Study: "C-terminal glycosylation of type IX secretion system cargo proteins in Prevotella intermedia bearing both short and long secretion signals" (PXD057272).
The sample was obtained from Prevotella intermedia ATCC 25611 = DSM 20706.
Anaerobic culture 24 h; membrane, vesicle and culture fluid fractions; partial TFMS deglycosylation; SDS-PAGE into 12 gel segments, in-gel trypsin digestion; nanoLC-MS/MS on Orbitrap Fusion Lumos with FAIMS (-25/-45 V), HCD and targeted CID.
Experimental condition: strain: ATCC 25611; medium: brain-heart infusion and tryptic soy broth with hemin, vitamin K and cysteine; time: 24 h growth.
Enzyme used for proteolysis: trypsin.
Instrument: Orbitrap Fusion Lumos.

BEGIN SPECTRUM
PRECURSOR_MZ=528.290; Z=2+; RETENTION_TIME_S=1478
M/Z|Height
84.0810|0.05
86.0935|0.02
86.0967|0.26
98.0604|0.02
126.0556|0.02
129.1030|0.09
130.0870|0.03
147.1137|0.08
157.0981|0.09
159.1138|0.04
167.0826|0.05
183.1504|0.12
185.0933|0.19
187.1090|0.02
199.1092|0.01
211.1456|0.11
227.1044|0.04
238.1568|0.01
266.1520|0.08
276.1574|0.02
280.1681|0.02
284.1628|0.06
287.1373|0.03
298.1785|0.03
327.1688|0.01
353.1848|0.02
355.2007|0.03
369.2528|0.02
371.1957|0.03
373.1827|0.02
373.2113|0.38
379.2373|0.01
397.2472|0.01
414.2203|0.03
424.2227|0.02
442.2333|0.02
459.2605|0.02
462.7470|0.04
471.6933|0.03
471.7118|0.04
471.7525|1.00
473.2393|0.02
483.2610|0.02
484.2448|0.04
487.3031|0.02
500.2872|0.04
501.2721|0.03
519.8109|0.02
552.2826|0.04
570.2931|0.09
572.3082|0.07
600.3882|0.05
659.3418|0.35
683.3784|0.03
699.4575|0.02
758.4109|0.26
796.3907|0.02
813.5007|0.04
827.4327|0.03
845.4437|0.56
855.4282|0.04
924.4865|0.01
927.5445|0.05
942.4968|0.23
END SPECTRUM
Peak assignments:
* 147.11 = y1
* 276.16 = y2
* 373.21 = y3
* 501.27 = y4
* 572.31 = y5
* 659.34 = y6
* 758.41 = y7
* 845.44 = y8
* 942.50 = y9
* 471.75 = y9 2+
* 211.15 = b2
* 298.18 = b3
* 397.25 = b4
* 683.38 = b7
* 129.10 = y1-H2O
* 130.09 = y1-NH3
* 355.20 = y3-H2O
* 483.26 = y4-H2O
* 484.24 = y4-NH3
* 371.20 = y7-NH3 2+
* 827.43 = y8-H2O
* 414.22 = y8-H2O 2+
* 924.49 = y9-H2O
* 462.75 = y9-H2O 2+
* 280.17 = b3-H2O
* 379.24 = b4-H2O
* 183.15 = a2
* 369.25 = a4
* 157.10 = int(PS-CO)
* 159.11 = int(SV-CO)
* 167.08 = int(PS-H2O)
* 185.09 = int(PS)
* 187.11 = int(SV)
* 199.11 = int(PE-CO)
* 227.10 = int(PE)
* 266.15 = int(PSV-H2O)
* 284.16 = int(PSV)
* 287.14 = int(SAQ)
* 442.23 = int(PSVSA)
* 570.29 = int(PSVSAQ)
* 84.08 = imm. K-NH3
* 86.10 = imm. L/I
Matches: {"IPSVSAQPEK": "confident"}
Elemental formula: C46H78N12O16 | Monoisotopic mass: 1054.5659 Da | Backbone bonds with an ion: 9 of 9 | Neutral mass: 1054.565 Da | Order taken from the database: none
Probably co-isolated: KNNVIAQLR/2 at m/z 528.32, with y4 487.30, y5 600.39, y6 699.46, y7 813.50, y8 927.54